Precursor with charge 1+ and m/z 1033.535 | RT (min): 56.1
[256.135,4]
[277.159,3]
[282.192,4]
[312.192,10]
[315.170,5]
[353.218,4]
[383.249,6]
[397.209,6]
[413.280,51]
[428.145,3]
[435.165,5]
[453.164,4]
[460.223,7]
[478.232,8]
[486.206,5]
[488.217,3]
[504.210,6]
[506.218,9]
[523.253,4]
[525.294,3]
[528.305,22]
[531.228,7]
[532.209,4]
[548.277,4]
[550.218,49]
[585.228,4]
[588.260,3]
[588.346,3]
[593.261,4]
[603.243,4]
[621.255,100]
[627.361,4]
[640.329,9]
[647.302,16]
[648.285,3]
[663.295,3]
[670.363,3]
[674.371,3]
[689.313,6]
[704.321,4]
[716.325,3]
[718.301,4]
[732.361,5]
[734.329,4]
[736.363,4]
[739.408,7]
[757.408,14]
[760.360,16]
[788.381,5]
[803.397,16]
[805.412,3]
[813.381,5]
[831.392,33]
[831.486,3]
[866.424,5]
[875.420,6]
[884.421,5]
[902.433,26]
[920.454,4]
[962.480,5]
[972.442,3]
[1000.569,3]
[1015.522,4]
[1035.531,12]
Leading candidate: APSSYDPLAL (99%)
Elemental formula: C47H72N10O16
Calculated mass: 1032.5128 Da
Cleavages seen: 7 of 9
Source protein: Serine/threonine-protein kinase SIK2 (SIK2, Q9H0K1)
Organism: Homo sapiens
Neutral mass: 1032.528 Da
Order not shown by the fragments: P2-S3, S4-Y5
Fragment annotation: 256.135 b3, 397.209 int(DPLA), 413.280 y4, 453.164 int(SSYD), 478.232 a5, 488.217 b5-H2O, 506.218 b5, 528.305 y5, 550.218 int(PSSYD), 593.261 a6, 603.243 b6-H2O, 621.255 b6, 718.301 b7, 803.397 a8, 813.381 b8-H2O, 831.392 b8, 884.421 b9-H2O, 902.433 b9, 962.480 y9, 1015.522 prec-H2O

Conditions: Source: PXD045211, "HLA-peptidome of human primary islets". This sample is of Homo sapiens origin. Sample conditions: material: pancreatic islets; clinical group: non-diabetic donor; treatment: none (untreated); extract: HLA class I-bound peptides (W6/32 immunoprecipitation). Digestion protocol: none (no protease). Measured on timsTOF SCP.